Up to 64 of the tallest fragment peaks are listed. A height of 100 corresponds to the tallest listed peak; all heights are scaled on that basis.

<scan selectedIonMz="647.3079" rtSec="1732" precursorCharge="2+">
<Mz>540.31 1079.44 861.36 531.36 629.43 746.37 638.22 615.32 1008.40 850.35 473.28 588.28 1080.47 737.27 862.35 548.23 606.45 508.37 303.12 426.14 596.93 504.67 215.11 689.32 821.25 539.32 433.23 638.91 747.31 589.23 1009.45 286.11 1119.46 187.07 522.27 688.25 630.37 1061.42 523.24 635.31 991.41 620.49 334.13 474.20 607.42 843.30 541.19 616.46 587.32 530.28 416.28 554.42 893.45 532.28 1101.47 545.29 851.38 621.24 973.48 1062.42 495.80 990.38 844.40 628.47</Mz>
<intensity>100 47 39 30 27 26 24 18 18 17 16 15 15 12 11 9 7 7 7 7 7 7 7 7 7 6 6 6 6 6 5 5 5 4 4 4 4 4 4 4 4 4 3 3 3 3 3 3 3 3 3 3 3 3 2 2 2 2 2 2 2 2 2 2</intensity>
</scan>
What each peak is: 303.12 y2+, 416.28 y3+, 473.28 y4+, 588.28 y5+, 689.32 y6+, 746.37 y7+, 861.36 y8+, 1008.40 y9+, 504.67 y9++, 1079.44 y10+, 540.31 y10++, 215.11 b2+, 433.23 b4+, 548.23 b5+, 821.25 b8+, 1119.46 b11+, 843.30 y8-H2O+, 990.38 y9-H2O+, 1061.42 y10-H2O+, 531.36 y10-H2O++, 530.28 b5-H2O+, 688.25 b7-H2O+, 973.48 b10-H2O+, 1101.47 b11-H2O+, 187.07 a2+, 850.35 a9+, 638.22 prec-H2O++, 474.20 y4+ 13C, 589.23 y5+ 13C, 747.31 y7+ 13C, 862.35 y8+ 13C, 1009.45 y9+ 13C, 1080.47 y10+ 13C
Likeliest peptide: TIAM(ox)DGTDGLQR
Chance of being right: 99%
Modifications: oxidation on M4
Molecular formula: C51H88N16O21S
Error: -1.4 ppm
Matched intensity: 74%
Cleavages seen: 10 of 11

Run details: Digest: trypsin. The measurements used LTQ Orbitrap Velos as the mass spectrometer and CID for fragmentation. Low-resolution MS/MS; allow 0.5 m/z on fragment masses.